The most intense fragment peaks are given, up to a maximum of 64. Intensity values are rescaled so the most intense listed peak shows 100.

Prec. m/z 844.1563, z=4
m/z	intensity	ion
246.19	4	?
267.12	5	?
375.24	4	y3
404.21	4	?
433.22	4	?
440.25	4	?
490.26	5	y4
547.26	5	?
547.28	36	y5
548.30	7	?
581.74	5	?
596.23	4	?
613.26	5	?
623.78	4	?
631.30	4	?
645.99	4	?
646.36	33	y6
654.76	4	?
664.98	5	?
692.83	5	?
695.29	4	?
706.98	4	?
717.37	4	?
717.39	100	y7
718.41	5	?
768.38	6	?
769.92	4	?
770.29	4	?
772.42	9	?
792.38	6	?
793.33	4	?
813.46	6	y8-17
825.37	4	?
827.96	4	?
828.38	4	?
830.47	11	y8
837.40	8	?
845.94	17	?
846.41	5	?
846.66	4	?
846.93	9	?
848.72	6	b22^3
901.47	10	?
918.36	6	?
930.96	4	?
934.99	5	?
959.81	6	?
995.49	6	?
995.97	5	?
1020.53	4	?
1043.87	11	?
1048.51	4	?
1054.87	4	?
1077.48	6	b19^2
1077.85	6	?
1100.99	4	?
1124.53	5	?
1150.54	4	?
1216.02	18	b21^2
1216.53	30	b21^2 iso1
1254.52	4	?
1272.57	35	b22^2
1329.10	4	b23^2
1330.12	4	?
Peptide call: GSAGELKLEPEEQEDM[+15.9949]WHAYNLIAVGDSLR
ID confidence: likely
Could also be: GSAGELKLEP[+15.9949]EEQEDMWHAYNLIAVGDSLR - long shot
Localization is not certain.
Neutral mass: 3372.596 Da

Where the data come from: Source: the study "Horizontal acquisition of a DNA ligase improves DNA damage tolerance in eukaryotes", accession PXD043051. Biological source: Adineta vaga. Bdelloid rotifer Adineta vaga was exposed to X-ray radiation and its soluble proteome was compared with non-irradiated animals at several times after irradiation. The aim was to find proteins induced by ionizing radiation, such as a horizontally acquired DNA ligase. Digest: trypsin. The instrument was timsTOF Pro.